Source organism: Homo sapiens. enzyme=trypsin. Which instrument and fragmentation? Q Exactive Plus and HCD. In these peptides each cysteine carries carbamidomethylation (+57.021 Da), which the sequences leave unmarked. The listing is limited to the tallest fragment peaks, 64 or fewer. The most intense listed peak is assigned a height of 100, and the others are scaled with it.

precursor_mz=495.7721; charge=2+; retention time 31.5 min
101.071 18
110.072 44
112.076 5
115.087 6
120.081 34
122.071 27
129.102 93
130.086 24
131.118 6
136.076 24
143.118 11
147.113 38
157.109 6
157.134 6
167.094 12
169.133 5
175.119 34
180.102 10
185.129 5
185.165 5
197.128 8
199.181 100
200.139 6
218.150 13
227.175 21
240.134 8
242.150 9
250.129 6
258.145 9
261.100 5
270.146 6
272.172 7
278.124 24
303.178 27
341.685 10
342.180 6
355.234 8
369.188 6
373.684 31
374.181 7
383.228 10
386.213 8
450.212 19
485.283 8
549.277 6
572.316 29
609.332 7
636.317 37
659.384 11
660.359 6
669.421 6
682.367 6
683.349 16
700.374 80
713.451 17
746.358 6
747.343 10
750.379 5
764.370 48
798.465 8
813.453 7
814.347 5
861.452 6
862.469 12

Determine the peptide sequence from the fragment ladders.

Precursor m/z 495.7721, charge 2+, neutral mass 989.530 Da.

y ions: C-terminus first, starting mass water plus a proton (19.018):
y1 175.119: +156.101 = R
y? 303.178: +128.059 = a gap that could be Q, or A + G
y? 450.212: +147.034 = M(+15.99)
y? 549.277: +99.065 = V
y? 636.317: +87.040 = S
y? 764.370: +128.053 = Q
MH+ minus the last y ion: 226.17 = a gap consistent with L/I + L/I

Start at 1.007 (a proton) and follow the b series from the N-terminus:
b2 227.175: +226.168 = a gap consistent with L/I + L/I
b3 355.234: +128.059 = Q

From these steps alone: {226.168}QSVM[+15.9949]{128.059}R.

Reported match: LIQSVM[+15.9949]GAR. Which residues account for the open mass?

Gap 226.168 -> LI (226.168)
Gap 128.059 -> GA (128.059)
The peptide's calculated mass is 989.533 Da.

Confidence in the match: 99%
Assigned peaks: 101.071 is immonium Q, 157.109 is y1-H2O, 175.119 is y1, 199.181 is a2, 227.175 is b2, 303.178 is y3, 355.234 is b3, 373.684 is y7-H2O 2+, 374.181 is y7-NH3 2+, 386.213 is y4-CH4SO, 450.212 is y4, 485.283 is y5-CH4SO, 549.277 is y5, 572.316 is y6-CH4SO, 636.317 is y6, 700.374 is y7-CH4SO, 746.358 is y7-H2O, 747.343 is y7-NH3, 764.370 is y7, 813.453 is y8-CH4SO